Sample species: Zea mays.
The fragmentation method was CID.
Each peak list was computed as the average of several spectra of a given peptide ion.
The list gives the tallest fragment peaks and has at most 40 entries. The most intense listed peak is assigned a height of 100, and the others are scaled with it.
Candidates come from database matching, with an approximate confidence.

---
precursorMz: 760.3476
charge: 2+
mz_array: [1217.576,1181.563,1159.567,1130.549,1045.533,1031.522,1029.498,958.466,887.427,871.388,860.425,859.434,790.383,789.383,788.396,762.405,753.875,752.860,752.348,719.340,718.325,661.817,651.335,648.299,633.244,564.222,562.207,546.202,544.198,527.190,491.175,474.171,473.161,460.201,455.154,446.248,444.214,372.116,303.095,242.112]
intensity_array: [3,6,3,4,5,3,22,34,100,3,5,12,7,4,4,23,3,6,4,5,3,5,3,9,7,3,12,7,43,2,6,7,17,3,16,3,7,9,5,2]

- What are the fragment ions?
  y_5 = 648.299, y_6 +A = 719.340, y_7 +A = 790.383, y_8 +P = 887.427, y_8 2+ = 444.214, y_9 +A = 958.466, y_10 +A = 1029.498, y_11 +T = 1130.549, y_12 +S = 1217.576, b_2 +[Acetyl]-ME = 303.095, b_4 +ST = 491.175, b_5 +A = 562.207, b_6 +A = 633.244, b_3-H2O = 372.116, b_4-H2O = 473.161, b_5-H2O = 544.198, b_4-H2O iso1 = 474.171

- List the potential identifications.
  [Acetyl]-MESTAAPAAC[Carbamidomethyl]EIAR (99%)

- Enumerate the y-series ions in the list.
  y5, y6, y7, y8, y9, y10, y11 and y12.

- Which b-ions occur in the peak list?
  b2, b4, b5 and b6.

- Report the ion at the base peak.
  The m/z 887.427 peak is y_8, meaning the last 8 residues (PAACEIAR), charge 1+.